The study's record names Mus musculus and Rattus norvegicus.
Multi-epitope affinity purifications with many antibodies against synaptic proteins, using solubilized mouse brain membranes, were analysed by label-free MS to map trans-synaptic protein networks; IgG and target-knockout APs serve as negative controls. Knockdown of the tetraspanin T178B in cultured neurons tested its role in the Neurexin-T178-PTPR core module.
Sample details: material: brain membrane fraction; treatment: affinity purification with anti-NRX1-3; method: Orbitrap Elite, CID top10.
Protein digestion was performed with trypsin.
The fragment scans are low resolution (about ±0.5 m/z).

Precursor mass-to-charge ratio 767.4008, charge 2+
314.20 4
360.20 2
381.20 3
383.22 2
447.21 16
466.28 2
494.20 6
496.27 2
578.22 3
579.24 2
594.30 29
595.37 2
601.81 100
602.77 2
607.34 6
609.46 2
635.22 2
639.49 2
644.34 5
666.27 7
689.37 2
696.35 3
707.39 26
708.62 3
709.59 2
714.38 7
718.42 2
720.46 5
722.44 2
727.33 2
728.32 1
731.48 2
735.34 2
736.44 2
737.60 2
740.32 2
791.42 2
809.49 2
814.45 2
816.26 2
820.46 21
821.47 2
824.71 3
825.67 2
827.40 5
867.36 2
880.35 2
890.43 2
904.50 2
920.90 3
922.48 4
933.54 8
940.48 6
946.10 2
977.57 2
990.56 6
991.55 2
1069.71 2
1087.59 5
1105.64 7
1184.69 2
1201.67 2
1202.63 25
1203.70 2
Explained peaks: 360.20 y3, 447.21 y4, 594.30 y5, 707.39 y6, 820.46 y7, 933.54 y8, 990.56 y9, 1105.64 y10, 1202.63 y11, 601.81 y11(2+), 666.27 y12(2+), 714.38 b7, 827.40 b8, 940.48 b9, 314.20 b3-H2O, 696.35 b7-H2O, 809.49 b8-H2O, 922.48 b9-H2O, 595.37 y5 isotope, 821.47 y7 isotope, 991.55 y9 isotope, 1203.70 y11 isotope
Potential peptides:
* TTEPN(+0.98)GLLLFSQGR (highly likely)
Theoretical neutral mass: 1532.7835 Da | Bonds covered: 10 of 13